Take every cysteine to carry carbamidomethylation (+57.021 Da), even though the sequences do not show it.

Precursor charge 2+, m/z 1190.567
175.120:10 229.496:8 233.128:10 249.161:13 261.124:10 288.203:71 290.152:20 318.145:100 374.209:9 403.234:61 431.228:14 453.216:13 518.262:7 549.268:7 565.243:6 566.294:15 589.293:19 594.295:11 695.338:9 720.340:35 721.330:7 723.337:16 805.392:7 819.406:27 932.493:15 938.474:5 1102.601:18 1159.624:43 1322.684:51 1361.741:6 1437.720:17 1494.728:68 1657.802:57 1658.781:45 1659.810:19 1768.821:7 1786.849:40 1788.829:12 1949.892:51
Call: GPYIYEYGDYGGLIVMADDLR - confident, 99%
Theoretical neutral mass: 2379.1093 Da; Share of listed intensity explained: 83%; Bond coverage: 17 of 20; Measured neutral mass: 2379.119 Da
Fragment annotation: y1 at 175.120 | PY-CO internal at 233.128 | PY internal at 261.124 | y2 at 288.203 | a3 at 290.152 | b3 at 318.145 | PYI internal at 374.209 | y3 at 403.234 | b4 at 431.228 | y4 at 518.262 | y5 at 589.293 | b5 at 594.295 | a6 at 695.338 | y6 at 720.340 | b6 at 723.337 | y7 at 819.406 | y8 at 932.493 | y10 at 1102.601 | y11 at 1159.624 | y12 at 1322.684 | y13 at 1437.720 | y14 at 1494.728 | y15 at 1657.802 | y16-H2O at 1768.821 | y16 at 1786.849 | y17 at 1949.892

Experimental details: Sample conditions: organism: Plasmodium falciparum; strain: NF54; extract: streptavidin pull-down of biotinylated proteins; method: nanoLC-MS/MS Orbitrap Exploris 480 DDA positive mode. The protein sample was treated with trypsin for digestion. Frag. method: HCD.